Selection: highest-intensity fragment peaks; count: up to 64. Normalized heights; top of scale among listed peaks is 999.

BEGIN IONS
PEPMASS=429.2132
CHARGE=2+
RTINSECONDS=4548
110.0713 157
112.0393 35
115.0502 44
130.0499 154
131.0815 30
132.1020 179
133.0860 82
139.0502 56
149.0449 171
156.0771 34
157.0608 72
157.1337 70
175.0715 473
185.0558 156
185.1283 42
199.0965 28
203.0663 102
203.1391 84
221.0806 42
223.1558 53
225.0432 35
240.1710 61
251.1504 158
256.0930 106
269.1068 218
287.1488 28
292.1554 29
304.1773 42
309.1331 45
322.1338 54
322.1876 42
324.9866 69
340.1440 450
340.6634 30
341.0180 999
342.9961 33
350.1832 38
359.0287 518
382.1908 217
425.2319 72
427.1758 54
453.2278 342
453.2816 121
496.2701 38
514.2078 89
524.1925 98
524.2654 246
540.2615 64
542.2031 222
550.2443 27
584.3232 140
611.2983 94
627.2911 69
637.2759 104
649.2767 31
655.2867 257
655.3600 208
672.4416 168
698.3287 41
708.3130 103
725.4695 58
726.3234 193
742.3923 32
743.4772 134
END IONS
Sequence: DSAMHLAL (very high, 99%)
Calculated mass: 856.4113 Da
Mass error: +0.7 ppm
Share of listed intensity explained: 50%
Bonds covered: 7 of 7
From protein: Nuclear factor NF-kappa-B p100 subunit (NFKB2, Q00653)
Position in protein: 561-568
Precursor neutral mass: 856.412 Da
Order not fixed by the main ion series: none
Fragment annotation: 175.0715 [a(2)] | 340.1440 [AMH internal] | 453.2278 [AMHL internal] | 655.2867 [b(6)] | 542.2031 [b(5)] | 382.1908 [MHL internal] | 655.3600 [y(6)] | 726.3234 [b(7)] | 132.1020 [y(1)] | 110.0713 [imm(H)] | 185.0558 [b(2)-H2O] | 584.3232 [y(5)] | 453.2816 [y(4)] | 256.0930 [b(3)-H2O] | 637.2759 [b(6)-H2O] | 708.3130 [b(7)-H2O] | 203.0663 [b(2)] | 524.1925 [b(5)-H2O] | 514.2078 [a(5)] | 203.1391 [y(2)] | 627.2911 [a(6)] | 427.1758 [SAMH internal] | 322.1876 [HLA internal] | 185.1283 [y(2)-H2O] | 698.3287 [a(7)] | 742.3923 [y(7)]

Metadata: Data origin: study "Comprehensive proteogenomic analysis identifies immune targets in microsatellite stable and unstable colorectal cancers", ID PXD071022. Derived from Homo sapiens. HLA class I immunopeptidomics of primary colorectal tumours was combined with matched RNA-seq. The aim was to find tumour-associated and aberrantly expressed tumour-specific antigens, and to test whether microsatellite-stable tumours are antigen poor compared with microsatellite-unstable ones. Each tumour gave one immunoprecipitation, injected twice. The sample: material: primary tumor tissue (colon); clinical group: colorectal adenocarcinoma; extract: HLA class I peptides (W6/32 immunoprecipitation). No enzymatic digestion preceded the measurement of these peptides. The experiment used Orbitrap Ascend as its mass spectrometer.